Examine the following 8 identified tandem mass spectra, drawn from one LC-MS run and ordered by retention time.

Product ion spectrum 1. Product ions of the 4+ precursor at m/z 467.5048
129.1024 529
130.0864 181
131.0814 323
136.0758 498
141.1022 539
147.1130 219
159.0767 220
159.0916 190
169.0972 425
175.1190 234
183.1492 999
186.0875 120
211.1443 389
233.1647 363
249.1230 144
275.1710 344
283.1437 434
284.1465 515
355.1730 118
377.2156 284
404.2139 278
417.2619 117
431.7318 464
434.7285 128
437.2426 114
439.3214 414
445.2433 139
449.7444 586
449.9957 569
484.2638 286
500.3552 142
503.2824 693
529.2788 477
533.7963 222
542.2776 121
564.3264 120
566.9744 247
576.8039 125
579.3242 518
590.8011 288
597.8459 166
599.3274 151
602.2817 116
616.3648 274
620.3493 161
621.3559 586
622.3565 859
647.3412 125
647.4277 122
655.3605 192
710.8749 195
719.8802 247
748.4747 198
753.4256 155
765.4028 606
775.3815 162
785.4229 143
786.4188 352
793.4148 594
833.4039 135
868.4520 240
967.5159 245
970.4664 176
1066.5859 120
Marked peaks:
| m/z | ion |
|---|---|
| 129.1024 | y1-H2O |
| 130.0864 | y1-NH3 |
| 141.1022 | a2 |
| 147.1130 | y1 |
| 169.0972 | b2 |
| 275.1710 | y3 |
| 377.2156 | y7(2+) |
| 404.2139 | y4 |
| 434.7285 | y8(2+) |
| 437.2426 | y12(3+) |
| 449.7444 | y16(4+) |
| 449.9957 | y16(4+) isotope |
| 484.2638 | y9(2+) |
| 503.2824 | y5 |
| 529.2788 | y14(3+) |
| 533.7963 | y10(2+) |
| 566.9744 | y15(3+) |
| 597.8459 | y11(2+) |
| 599.3274 | y16(3+) |
| 602.2817 | PIFED internal |
| 616.3648 | y6 |
| 655.3605 | y12(2+) |
| 710.8749 | y13-H2O(2+) |
| 719.8802 | y13(2+) |
| 753.4256 | y7 |
| 793.4148 | y14(2+) |
| 868.4520 | y8 |
| 967.5159 | y9 |
| 1066.5859 | y10 |
Proposed sequence: APIFEDKVVDHIVEGAK 0.99
PTMs: none
Protein: Trigger factor (tig, A1B0F4)
Residues: 407-423
Taxon: Paracoccus denitrificans

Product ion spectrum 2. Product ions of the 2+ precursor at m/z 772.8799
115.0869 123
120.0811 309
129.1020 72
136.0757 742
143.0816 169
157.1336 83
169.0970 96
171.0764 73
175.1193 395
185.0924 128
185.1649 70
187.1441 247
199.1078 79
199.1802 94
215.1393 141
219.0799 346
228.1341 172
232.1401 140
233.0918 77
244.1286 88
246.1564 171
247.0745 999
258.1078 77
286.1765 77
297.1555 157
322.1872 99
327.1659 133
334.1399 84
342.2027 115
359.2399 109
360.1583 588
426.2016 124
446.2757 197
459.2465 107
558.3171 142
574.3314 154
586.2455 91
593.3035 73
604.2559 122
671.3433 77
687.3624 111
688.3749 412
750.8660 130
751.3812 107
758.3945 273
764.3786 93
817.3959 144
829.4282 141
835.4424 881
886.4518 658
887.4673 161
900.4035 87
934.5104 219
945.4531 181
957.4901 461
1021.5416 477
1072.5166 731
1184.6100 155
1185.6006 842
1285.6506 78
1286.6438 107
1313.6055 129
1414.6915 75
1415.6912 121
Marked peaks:
| m/z | ion |
|---|---|
| 115.0869 | AA-CO internal |
| 120.0811 | immonium F |
| 143.0816 | AA internal |
| 175.1193 | y1 |
| 219.0799 | a2 |
| 247.0745 | b2 |
| 322.1872 | y2 |
| 342.2027 | ILD internal |
| 360.1583 | b3 |
| 459.2465 | y3 |
| 558.3171 | y4 |
| 593.3035 | y11(2+) |
| 687.3624 | y5 |
| 758.3945 | y6 |
| 829.4282 | y7 |
| 886.4518 | y8 |
| 957.4901 | y9 |
| 1072.5166 | y10 |
| 1185.6006 | y11 |
Proposed sequence: DMILDAGAAEVHFR 0.99
PTMs: none
Protein: Amidophosphoribosyltransferase (purF, A1B911)
Residues: 382-395
Taxon: Paracoccus denitrificans

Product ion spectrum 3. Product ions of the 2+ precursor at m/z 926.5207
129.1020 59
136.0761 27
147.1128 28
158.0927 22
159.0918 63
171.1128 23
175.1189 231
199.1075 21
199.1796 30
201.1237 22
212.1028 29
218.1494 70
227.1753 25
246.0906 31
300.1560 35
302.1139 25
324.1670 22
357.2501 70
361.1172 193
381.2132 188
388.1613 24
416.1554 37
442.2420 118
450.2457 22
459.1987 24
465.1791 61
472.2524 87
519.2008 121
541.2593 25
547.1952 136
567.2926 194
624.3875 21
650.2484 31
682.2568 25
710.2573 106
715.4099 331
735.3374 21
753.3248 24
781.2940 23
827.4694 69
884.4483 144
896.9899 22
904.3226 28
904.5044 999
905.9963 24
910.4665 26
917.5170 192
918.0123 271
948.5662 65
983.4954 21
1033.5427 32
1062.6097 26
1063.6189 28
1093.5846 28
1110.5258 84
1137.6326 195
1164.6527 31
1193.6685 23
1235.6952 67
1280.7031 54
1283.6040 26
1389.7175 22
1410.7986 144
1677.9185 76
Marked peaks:
| m/z | ion |
|---|---|
| 158.0927 | y1-NH3 |
| 171.1128 | a2 |
| 175.1189 | y1 |
| 199.1075 | b2 |
| 300.1560 | AVE internal |
| 442.2420 | b4 |
| 715.4099 | y6 |
| 827.4694 | y15(2+) |
| 917.5170 | precursor-H2O(2+) |
| 918.0123 | precursor-NH3(2+) |
| 1137.6326 | b11 |
| 1410.7986 | y13 |
| 1677.9185 | b16 |
Proposed sequence: TPSRPALVLSDLQAVER 0.90
PTMs: none
Protein: Phenylalanine--tRNA ligase beta subunit (pheT, A1B4B0)
Residues: 694-710
Taxon: Paracoccus denitrificans

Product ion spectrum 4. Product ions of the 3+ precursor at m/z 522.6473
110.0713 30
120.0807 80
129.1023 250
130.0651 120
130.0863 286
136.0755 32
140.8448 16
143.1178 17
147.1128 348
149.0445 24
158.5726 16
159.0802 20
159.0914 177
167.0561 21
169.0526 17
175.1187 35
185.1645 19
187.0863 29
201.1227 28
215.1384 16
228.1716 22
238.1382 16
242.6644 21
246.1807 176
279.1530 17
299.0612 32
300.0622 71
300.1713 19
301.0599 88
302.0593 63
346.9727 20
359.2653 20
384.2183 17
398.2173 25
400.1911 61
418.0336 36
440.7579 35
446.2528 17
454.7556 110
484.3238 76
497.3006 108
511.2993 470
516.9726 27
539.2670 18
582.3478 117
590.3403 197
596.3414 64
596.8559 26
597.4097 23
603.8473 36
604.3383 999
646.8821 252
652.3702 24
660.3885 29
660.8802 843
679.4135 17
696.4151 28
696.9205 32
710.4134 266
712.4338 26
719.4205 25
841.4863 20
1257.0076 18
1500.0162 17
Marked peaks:
| m/z | ion |
|---|---|
| 129.1023 | y1-H2O |
| 130.0863 | y1-NH3 |
| 147.1128 | y1 |
| 159.0914 | immonium W |
| 228.1716 | y2-H2O |
| 246.1807 | y2 |
| 300.1713 | LW internal |
| 359.2653 | y3 |
| 398.2173 | b7(2+) |
| 400.1911 | b3 |
| 454.7556 | b8(2+) |
| 511.2993 | b9(2+) |
| 516.9726 | precursor-NH3(3+) |
| 539.2670 | b4-NH3 |
| 604.3383 | b10(2+) |
| 652.3702 | b11-NH3(2+) |
| 660.8802 | b11(2+) |
| 696.4151 | y12-H2O(2+) |
| 696.9205 | y12-H2O(2+) isotope |
| 710.4134 | b12(2+) |
Proposed sequence: RQDRPAAILWLVK 0.99
PTMs: none
Protein: DUF1013 domain-containing protein (Pden_2258, A1B4A6)
Residues: 100-112
Taxon: Paracoccus denitrificans

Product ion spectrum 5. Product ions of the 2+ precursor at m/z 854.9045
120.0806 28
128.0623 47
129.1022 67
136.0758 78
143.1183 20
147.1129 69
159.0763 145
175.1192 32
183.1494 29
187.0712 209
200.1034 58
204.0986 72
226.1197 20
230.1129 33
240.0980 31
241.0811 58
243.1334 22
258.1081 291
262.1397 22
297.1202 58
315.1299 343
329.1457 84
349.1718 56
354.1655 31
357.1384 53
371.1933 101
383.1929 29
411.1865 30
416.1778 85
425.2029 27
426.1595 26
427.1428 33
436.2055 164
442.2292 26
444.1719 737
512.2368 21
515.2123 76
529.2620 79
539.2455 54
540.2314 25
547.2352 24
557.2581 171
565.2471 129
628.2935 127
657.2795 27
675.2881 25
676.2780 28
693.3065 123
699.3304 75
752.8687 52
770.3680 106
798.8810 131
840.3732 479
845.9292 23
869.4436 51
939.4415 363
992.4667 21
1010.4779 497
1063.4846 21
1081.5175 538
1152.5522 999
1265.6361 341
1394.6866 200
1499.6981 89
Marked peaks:
| m/z | ion |
|---|---|
| 120.0806 | immonium F |
| 129.1022 | y1-H2O |
| 147.1129 | y1 |
| 159.0763 | a2 |
| 187.0712 | b2 |
| 200.1034 | AQ internal |
| 230.1129 | QE-CO internal |
| 240.0980 | QE-H2O internal |
| 243.1334 | EI internal |
| 258.1081 | QE internal |
| 262.1397 | y2 |
| 297.1202 | b3-H2O |
| 315.1299 | b3 |
| 329.1457 | AQE internal |
| 349.1718 | y3 |
| 371.1933 | QEI internal |
| 416.1778 | a4 |
| 426.1595 | b4-H2O |
| 427.1428 | b4-NH3 |
| 436.2055 | y4 |
| 442.2292 | AQEI internal |
| 444.1719 | b4 |
| 529.2620 | a5 |
| 539.2455 | b5-H2O |
| 540.2314 | b5-NH3 |
| 547.2352 | y5-H2O |
| 557.2581 | b5 |
| 565.2471 | y5 |
| 628.2935 | b6 |
| 675.2881 | y6-H2O |
| 676.2780 | y6-NH3 |
| 693.3065 | y6 |
| 699.3304 | b7 |
| 752.8687 | y14-H2O(2+) |
| 770.3680 | b8 |
| 840.3732 | y7 |
| 869.4436 | b9 |
| 939.4415 | y8 |
| 992.4667 | y9-H2O |
| 1010.4779 | y9 |
| 1081.5175 | y10 |
| 1152.5522 | y11 |
| 1265.6361 | y12 |
| 1394.6866 | y13 |
Proposed sequence: DAQEIAAAVFQESSDK 0.99
PTMs: none

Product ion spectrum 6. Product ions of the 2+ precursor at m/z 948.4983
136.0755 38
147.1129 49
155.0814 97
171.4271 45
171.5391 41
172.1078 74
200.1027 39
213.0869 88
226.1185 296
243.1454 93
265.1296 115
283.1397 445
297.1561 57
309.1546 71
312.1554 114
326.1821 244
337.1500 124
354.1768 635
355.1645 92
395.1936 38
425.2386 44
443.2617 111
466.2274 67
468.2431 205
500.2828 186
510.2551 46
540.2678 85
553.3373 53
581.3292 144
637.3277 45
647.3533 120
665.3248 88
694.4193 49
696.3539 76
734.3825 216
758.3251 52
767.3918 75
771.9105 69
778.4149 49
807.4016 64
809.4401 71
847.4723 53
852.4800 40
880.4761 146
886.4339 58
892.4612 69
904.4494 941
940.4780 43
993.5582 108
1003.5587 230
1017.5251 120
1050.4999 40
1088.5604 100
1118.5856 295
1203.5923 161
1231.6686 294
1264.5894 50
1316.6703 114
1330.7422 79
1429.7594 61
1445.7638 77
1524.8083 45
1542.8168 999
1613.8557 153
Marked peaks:
| m/z | ion |
|---|---|
| 147.1129 | y1 |
| 155.0814 | b2 |
| 172.1078 | QA-CO internal |
| 200.1027 | QA internal |
| 213.0869 | PD internal |
| 226.1185 | PQ internal |
| 265.1296 | b3-H2O |
| 283.1397 | b3 |
| 297.1561 | PQA internal |
| 312.1554 | PDV internal |
| 326.1821 | a4 |
| 337.1500 | b4-NH3 |
| 354.1768 | b4 |
| 425.2386 | PDVI internal |
| 443.2617 | y4 |
| 500.2828 | y5 |
| 540.2678 | PDVID internal |
| 637.3277 | a7 |
| 647.3533 | y6 |
| 665.3248 | b7 |
| 734.3825 | y7 |
| 771.9105 | y15(2+) |
| 778.4149 | b8 |
| 847.4723 | y8 |
| 1003.5587 | y10 |
| 1118.5856 | y11 |
| 1231.6686 | y12 |
| 1330.7422 | y13 |
| 1445.7638 | y14 |
| 1524.8083 | y15-H2O |
| 1542.8168 | y15 |
| 1613.8557 | y16 |
Proposed sequence: GPQAPDVIDVGLSFGPQAK 0.99
PTMs: none
Protein: Extracellular solute-binding protein, family 1 (Pden_0829, A1B097)
Residues: 92-110
Taxon: Paracoccus denitrificans
Likely co-fragmented peptide: IPQELLDALPPAEAYEK [z=2] - b4 468.2431, y4 510.2551, b5 581.3292, b7 809.4401, b8 880.4761, b9 993.5582, y9 1017.5251, y10 1088.5604, y11 1203.5923, y12 1316.6703, y13 1429.7594

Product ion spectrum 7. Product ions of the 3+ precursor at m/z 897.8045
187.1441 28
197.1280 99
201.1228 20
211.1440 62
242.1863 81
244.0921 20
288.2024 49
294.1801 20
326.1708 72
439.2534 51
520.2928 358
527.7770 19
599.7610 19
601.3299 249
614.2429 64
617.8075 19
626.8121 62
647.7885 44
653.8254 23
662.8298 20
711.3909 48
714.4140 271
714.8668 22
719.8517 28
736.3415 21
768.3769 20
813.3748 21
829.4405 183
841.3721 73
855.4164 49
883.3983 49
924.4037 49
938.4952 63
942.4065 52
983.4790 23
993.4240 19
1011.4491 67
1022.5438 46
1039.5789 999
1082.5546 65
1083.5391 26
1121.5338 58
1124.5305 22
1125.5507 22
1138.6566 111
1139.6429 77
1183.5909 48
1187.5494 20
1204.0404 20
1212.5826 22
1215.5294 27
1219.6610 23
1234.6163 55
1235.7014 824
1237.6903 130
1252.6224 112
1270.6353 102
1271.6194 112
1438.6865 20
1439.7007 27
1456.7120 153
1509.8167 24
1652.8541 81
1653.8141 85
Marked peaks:
| m/z | ion |
|---|---|
| 197.1280 | PV internal |
| 201.1228 | VT internal |
| 211.1440 | PI internal |
| 242.1863 | b2 |
| 244.0921 | GEG internal |
| 288.2024 | y2 |
| 294.1801 | PVP internal |
| 326.1708 | PID internal |
| 439.2534 | PIDL internal |
| 520.2928 | y9(2+) |
| 601.3299 | y5 |
| 626.8121 | b14-H2O(2+) |
| 711.3909 | y12(2+) |
| 714.4140 | y6 |
| 719.8517 | b15-H2O(2+) |
| 768.3769 | b16-H2O(2+) |
| 829.4405 | y7 |
| 855.4164 | b9 |
| 983.4790 | b11 |
| 1022.5438 | y9-NH3 |
| 1039.5789 | y9 |
| 1082.5546 | b12 |
| 1138.6566 | y10 |
| 1183.5909 | b13 |
| 1235.7014 | y11 |
| 1252.6224 | b14-H2O |
| 1270.6353 | b14 |
| 1438.6865 | b15-H2O |
| 1439.7007 | b15-H2O isotope |
| 1456.7120 | b15 |
Proposed sequence: LKPGEGSADAGVTSWPVPIDLPSELR 0.99
PTMs: none
Protein: Conserved hypothetical membrane protein (Pden_3903, A1B8X5)
Residues: 260-285
Taxon: Paracoccus denitrificans

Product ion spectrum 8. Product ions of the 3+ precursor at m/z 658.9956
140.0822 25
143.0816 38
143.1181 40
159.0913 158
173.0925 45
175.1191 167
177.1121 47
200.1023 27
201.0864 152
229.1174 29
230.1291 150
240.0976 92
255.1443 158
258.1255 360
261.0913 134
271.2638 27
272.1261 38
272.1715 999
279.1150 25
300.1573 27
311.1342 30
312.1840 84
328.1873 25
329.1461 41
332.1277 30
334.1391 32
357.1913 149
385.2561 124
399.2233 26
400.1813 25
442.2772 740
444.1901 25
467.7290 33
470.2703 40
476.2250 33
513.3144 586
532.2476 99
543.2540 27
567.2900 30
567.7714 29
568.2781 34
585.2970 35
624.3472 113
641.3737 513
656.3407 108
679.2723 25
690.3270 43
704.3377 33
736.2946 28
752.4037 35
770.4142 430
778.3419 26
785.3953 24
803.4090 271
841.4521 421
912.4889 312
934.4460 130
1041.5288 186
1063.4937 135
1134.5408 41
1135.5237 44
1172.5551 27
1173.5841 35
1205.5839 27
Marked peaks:
| m/z | ion |
|---|---|
| 143.0816 | AA internal |
| 159.0913 | immonium W |
| 173.0925 | EA-CO internal |
| 175.1191 | y1 |
| 200.1023 | QA internal |
| 201.0864 | EA internal |
| 229.1174 | LD internal |
| 230.1291 | a2 |
| 255.1443 | y2-NH3 |
| 258.1255 | b2 |
| 261.0913 | ME internal |
| 272.1261 | EAA internal |
| 272.1715 | y2 |
| 279.1150 | FM internal |
| 300.1573 | LDA internal |
| 311.1342 | AEQ-H2O internal |
| 328.1873 | VLD internal |
| 329.1461 | AEQ internal |
| 332.1277 | MEA internal |
| 334.1391 | DAF internal |
| 357.1913 | b3 |
| 385.2561 | y3 |
| 399.2233 | AVLD internal |
| 400.1813 | AAEQ internal |
| 442.2772 | y4 |
| 470.2703 | b4 |
| 513.3144 | y5 |
| 567.2900 | b5-H2O |
| 585.2970 | b5 |
| 624.3472 | y6-NH3 |
| 641.3737 | y6 |
| 656.3407 | b6 |
| 752.4037 | y7-H2O |
| 770.4142 | y7 |
| 785.3953 | b7-H2O |
| 803.4090 | b7 |
| 841.4521 | y8 |
| 912.4889 | y9 |
| 934.4460 | b8 |
| 1041.5288 | y10 |
| 1063.4937 | b9 |
| 1134.5408 | b10 |
Proposed sequence: WAVLDAFMEAAEQAGIPR 0.98
PTMs: none
Protein: Glucose-methanol-choline oxidoreductase (Pden_1712, A1B2R5)
Residues: 156-173
Taxon: Paracoccus denitrificans

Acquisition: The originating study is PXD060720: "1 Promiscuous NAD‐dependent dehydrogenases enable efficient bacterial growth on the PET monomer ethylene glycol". The sample material stems from Paracoccus denitrificans SD1. The sample: material: cells. Digestion: trypsin. The instrument in this experiment was Orbitrap Exploris 480; ions were fragmented by HCD.